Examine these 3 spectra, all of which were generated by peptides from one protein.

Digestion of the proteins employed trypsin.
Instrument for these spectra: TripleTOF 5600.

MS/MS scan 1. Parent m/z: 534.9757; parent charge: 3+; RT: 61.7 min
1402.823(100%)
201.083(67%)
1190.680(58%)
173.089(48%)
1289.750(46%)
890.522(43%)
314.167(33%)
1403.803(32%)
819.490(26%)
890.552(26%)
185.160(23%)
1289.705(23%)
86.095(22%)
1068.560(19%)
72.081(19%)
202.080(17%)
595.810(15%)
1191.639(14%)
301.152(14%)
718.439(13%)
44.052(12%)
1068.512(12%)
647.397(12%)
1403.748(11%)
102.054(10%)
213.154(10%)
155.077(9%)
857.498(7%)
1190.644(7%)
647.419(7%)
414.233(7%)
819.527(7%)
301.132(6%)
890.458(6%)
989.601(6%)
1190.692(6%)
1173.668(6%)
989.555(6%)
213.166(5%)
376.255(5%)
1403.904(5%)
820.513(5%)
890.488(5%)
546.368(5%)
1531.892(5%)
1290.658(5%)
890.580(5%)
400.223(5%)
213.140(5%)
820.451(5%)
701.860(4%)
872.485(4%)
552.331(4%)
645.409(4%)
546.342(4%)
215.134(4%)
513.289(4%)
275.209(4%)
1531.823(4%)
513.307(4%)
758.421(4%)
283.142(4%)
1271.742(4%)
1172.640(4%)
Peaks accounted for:
275.209  y2 +KK
376.255  y3 +T
546.368  y5 +GL
647.419  y6 +T
718.439  y7 +A
819.490  y8 +T
890.522  y9 +A
989.601  y10 +V
552.331  y11(2+) +N
1190.680  y12 +S
1289.750  y13 +V
1402.823  y14 +L
1531.892  y15 +E
201.083  b2 +AE
314.167  b3 +L
872.485  y9-H2O
1172.640  y12-H2O
1173.668  y12-NH3
1271.742  y13-H2O
173.089  a2
202.080  int. SN
283.142  int. VSN-H2O
301.152  int. VSN
400.223  int. VSNV
414.233  int. LVSN
72.081  imm. V
86.095  imm. L/I
102.054  imm. E
1403.803  y14 M+1
First choice: AELVSNVATATGLTKK
Confidence in the match: very high, 99%
Competing matches: -

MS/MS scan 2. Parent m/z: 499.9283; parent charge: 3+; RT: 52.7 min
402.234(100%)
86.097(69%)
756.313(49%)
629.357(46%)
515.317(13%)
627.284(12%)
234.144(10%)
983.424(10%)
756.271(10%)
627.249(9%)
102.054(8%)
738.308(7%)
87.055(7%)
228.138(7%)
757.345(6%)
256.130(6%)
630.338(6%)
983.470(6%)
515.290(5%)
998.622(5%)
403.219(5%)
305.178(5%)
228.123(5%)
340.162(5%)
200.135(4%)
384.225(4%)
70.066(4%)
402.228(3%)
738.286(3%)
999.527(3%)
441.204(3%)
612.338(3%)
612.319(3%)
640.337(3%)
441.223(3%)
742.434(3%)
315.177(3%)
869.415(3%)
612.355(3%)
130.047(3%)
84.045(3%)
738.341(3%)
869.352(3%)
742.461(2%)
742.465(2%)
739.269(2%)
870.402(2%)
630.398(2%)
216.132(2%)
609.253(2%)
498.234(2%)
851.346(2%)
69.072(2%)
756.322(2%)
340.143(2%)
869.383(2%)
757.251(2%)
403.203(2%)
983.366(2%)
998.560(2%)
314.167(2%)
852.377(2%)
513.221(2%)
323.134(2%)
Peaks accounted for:
234.144  y2 +SK
305.178  y3 +A
402.234  y4 +P
515.317  y5 +I
629.357  y6 +N
315.177  y6(2+)
742.434  y7 +I
340.162  b3 +NPQ
441.204  b4 +T
498.234  b5 +G
627.284  b6 +E
756.313  b7 +E
869.415  b8 +I
983.424  b9 +N
216.132  y2-H2O
384.225  y4-H2O
612.338  y6-NH3
983.470  y9-NH3
323.134  b3-NH3
609.253  b6-H2O
738.308  b7-H2O
739.269  b7-NH3
852.377  b8-NH3
87.055  a1
256.130  int. PAS
513.221  int. PQTGE
70.066  imm. P
84.045  imm. E-H2O
86.097  imm. L/I
102.054  imm. E
First choice: NPQTGEEINIPASK
Confidence in the match: very high, 99%
Competing matches: -

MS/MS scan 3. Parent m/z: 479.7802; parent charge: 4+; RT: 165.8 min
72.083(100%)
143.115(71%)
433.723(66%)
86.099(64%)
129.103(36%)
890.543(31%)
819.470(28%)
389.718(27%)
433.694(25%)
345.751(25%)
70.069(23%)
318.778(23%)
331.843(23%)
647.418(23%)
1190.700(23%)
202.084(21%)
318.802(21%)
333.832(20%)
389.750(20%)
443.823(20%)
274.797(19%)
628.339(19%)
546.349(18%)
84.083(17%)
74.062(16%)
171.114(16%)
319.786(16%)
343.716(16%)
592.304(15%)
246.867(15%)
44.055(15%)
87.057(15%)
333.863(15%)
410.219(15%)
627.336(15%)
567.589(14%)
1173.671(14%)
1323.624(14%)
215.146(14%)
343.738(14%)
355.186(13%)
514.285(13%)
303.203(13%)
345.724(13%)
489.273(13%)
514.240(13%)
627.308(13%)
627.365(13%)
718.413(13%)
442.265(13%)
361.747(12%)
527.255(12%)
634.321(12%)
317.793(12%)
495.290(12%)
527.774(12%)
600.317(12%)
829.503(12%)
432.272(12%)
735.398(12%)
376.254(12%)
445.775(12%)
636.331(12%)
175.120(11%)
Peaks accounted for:
74.062  y1(2+) +K
376.254  y3 +TK
546.349  y5 +GL
647.418  y6 +T
819.470  y8 +TA
890.543  y9 +A
445.775  y9(2+)
495.290  y10(2+) +V
1190.700  y12 +SN
514.285  b5
627.336  b6 +L
129.103  y1-H2O
1173.671  y12-NH3
355.186  b7-NH3(2+)
442.265  int. KAEL
72.083  imm. V
84.083  imm. K-NH3
86.099  imm. L/I
87.057  imm. N
First choice: ANKAELVSNVATATGLTKK
Confidence in the match: very high, 99%
Competing matches: -

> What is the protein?
DNA-binding protein HU (Lreu_0765, A5VJK5, Limosilactobacillus reuteri).

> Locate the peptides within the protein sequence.
ANKAELVSNVATATGLTKK (2-20), AELVSNVATATGLTKK (5-20), NPQTGEEINIPASK (63-76).

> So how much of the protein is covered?
Coverage 36% (33/91 residues).